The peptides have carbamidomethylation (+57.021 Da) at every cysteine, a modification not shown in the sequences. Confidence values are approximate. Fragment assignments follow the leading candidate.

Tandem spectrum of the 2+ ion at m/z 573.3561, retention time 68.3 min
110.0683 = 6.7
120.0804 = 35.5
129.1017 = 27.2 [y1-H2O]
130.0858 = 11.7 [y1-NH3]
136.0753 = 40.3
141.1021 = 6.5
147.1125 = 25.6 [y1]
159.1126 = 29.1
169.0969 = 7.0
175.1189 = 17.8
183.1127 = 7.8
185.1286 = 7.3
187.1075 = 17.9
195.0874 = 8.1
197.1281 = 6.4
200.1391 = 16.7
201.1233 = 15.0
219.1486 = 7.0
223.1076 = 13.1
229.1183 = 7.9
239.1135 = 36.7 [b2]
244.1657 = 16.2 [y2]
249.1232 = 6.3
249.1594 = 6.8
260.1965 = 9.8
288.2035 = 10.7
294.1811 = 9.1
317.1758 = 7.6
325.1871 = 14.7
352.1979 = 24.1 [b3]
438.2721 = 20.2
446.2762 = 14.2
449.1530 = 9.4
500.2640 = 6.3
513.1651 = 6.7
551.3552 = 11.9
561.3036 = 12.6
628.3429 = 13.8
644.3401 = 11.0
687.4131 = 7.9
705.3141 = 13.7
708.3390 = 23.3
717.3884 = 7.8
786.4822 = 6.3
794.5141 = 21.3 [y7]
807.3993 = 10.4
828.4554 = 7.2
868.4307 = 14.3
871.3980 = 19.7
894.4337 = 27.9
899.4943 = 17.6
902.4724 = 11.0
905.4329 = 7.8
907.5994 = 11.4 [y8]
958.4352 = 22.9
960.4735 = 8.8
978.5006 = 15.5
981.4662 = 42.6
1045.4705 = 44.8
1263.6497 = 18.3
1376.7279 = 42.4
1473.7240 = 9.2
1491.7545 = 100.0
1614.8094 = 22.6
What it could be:
1. THLPVQLLPK (probable)
Modifications: none
Calculated mass: 1144.6968 Da
Precursor error: +0.7 ppm
Observed mass: 1144.698 Da
Looks chimeric with: VSSYM(+15.99)DWIK/2 at m/z 572.77, with 187.1075 b2, 260.1965 y2, 446.2762 y3, 561.3036 y4, 708.3390 y5, 871.3980 y6, 958.4352 y7, 1045.4705 y8

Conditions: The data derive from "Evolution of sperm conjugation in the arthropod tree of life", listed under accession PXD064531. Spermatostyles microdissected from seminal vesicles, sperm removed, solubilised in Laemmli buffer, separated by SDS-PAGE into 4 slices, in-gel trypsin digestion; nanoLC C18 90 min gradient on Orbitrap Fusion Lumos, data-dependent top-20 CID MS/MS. Conditions of this sample: organism: Cuerna striata; material: spermatostyles (pooled from several males); extract: SDS-PAGE gel slice, in-gel tryptic digest; fraction: gel slice 4. The protease here was trypsin. Run on Orbitrap Fusion Lumos.